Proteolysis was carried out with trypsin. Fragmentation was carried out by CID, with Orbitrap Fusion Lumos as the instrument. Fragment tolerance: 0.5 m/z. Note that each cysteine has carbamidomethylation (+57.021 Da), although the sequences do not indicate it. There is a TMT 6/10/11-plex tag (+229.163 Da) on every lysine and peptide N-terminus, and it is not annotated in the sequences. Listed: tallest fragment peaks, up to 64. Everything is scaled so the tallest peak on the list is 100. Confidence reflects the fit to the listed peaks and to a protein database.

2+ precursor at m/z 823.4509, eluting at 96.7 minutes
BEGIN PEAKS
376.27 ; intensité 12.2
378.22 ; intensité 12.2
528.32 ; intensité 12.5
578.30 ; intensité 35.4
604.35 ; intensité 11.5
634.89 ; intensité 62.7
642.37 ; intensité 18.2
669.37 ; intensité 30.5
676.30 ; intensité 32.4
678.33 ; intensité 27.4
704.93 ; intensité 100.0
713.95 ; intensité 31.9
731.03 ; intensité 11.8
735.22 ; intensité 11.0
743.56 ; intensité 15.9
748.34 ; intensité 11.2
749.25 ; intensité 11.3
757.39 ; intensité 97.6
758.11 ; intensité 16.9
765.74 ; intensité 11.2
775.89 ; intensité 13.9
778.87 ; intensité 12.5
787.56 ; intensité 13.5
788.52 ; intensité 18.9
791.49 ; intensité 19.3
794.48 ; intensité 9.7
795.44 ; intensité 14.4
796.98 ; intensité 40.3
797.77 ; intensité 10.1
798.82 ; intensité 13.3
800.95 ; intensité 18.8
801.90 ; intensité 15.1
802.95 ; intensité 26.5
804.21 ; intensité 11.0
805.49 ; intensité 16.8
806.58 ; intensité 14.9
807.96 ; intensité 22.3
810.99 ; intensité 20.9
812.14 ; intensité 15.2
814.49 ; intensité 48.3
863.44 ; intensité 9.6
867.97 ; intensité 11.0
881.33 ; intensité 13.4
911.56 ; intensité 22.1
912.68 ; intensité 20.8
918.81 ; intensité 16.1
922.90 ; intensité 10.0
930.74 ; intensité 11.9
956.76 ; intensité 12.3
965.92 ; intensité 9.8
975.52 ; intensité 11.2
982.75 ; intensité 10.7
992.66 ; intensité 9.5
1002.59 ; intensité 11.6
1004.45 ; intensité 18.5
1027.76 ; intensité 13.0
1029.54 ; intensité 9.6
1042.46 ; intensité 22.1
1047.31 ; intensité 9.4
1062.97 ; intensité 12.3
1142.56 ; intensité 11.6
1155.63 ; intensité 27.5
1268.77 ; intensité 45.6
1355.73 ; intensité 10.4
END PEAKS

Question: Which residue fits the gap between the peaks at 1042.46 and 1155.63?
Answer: Observed 113.17, residue mass 113.08, matched to leucine or isoleucine (L/I).

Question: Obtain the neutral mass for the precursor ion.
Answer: It comes to 1644.887 Da, via (m/z − 1.00728) × 2.

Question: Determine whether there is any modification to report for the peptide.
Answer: Negative.

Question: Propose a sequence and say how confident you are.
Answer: NIANPTAMLLSASN, 0.99

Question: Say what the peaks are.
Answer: 378.22 = y4, 604.35 = y6 +LL, 735.22 = y7 +M, 1004.45 = y10 +PTA, 528.32 = b3 +NIA, 642.37 = b4 +N, 911.56 = b7 +PTA, 1042.46 = b8 +M, 1155.63 = b9 +L, 1268.77 = b10 +L, 1355.73 = b11 +S, 814.49 = parent-H2O^2